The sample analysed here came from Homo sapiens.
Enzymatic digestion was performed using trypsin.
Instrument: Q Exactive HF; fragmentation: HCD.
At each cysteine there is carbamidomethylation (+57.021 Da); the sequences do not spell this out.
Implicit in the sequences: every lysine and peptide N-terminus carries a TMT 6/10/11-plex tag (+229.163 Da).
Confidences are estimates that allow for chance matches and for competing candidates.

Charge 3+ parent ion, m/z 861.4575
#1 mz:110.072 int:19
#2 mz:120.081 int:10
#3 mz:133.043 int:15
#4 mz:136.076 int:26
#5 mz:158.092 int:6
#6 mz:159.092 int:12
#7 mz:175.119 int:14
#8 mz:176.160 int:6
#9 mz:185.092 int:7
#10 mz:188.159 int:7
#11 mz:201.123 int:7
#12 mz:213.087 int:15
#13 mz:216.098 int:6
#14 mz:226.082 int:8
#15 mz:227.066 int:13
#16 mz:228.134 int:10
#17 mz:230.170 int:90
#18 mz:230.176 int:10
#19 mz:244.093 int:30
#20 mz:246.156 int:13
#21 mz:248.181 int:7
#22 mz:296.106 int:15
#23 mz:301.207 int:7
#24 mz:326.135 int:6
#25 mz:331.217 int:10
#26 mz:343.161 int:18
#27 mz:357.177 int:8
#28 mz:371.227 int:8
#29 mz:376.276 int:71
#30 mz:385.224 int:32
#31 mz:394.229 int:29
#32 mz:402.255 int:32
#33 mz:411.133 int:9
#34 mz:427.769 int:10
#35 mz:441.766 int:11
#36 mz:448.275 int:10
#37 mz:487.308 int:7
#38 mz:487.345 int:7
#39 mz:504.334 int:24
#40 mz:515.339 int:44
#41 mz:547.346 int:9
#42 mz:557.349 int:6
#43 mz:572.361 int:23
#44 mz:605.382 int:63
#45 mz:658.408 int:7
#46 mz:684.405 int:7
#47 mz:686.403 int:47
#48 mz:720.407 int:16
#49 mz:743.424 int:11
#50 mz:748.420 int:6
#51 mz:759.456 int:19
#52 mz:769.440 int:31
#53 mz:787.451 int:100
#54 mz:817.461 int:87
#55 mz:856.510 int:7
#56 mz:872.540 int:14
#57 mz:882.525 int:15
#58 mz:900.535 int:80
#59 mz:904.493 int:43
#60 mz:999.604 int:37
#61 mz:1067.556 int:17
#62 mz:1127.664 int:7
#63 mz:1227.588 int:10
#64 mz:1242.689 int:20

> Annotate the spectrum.
- 133.043: immonium C(cam)
- 136.076: immonium Y
- 185.092: int(SP)
- 213.087: int(PD)
- 216.098: int(NT)
- 228.134: int(VQ)
- 230.170: whole tag
- 244.093: int(QD)
- 331.217: b1
- 343.161: int(VQD)
- 357.177: int(QDI)
- 376.276: y1
- 402.255: b2
- 411.133: int(CYS)
- 487.308: y2-NH3
- 487.345: a3
- 504.334: y2
- 515.339: b3
- 572.361: b4
- 605.382: y3
- 658.408: a5
- 686.403: b5
- 720.407: y4
- 759.456: a6
- 769.440: b6-H2O
- 787.451: b6
- 817.461: y5
- 872.540: a7
- 882.525: b7-H2O
- 900.535: b7
- 904.493: y6
- 999.604: b8
- 1067.556: y7
- 1127.664: b9
- 1227.588: y8
- 1242.689: b10

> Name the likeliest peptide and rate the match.
TAIGNTLVQDICYSPDTQK
Reliability: confident, 99%

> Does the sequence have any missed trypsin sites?
None were missed.

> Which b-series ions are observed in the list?
b1, b2, b3, b4, b5, b6, b7, b8, b9 and b10.

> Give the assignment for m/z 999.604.
The peak at m/z 999.604 belongs to b8, i.e. the first 8 residues (TAIGNTLV), charge 1+.

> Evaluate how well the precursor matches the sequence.
Error +1.7 ppm vs. calculated m/z 861.4561.